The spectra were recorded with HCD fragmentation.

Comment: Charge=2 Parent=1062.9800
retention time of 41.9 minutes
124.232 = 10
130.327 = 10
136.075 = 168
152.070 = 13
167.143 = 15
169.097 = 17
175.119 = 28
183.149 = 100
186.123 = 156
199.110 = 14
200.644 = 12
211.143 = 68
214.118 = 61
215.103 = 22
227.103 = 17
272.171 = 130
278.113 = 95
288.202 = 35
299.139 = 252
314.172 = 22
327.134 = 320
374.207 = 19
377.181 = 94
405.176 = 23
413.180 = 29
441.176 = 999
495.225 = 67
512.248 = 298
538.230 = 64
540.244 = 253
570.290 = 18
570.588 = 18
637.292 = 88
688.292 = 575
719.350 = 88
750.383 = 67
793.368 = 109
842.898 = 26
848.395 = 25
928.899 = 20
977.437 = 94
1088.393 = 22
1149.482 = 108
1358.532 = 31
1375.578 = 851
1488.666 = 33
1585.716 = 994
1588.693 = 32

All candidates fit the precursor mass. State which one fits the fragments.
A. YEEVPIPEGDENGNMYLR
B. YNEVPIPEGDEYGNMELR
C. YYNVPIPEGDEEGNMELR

Choice C (YYNVPIPEGDEEGNMELR).

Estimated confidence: near certain
Ions assigned: 136.075 immonium Y, 175.119 y1, 183.149 PI-CO internal, 186.123 NV-CO internal, 211.143 PI internal, 214.118 NV internal, 227.103 PE internal, 278.113 YN internal, 288.202 y2, 299.139 a2, 327.134 b2, 377.181 YNV internal, 413.180 a3, 441.176 b3, 512.248 a4, 540.244 b4, 637.292 b5, 688.292 y12++, 719.350 y6, 750.383 b6, 793.368 y14++, 842.898 y15++, 848.395 y7, 977.437 y8, 1149.482 y10, 1375.578 y12, 1488.666 y13, 1585.716 y14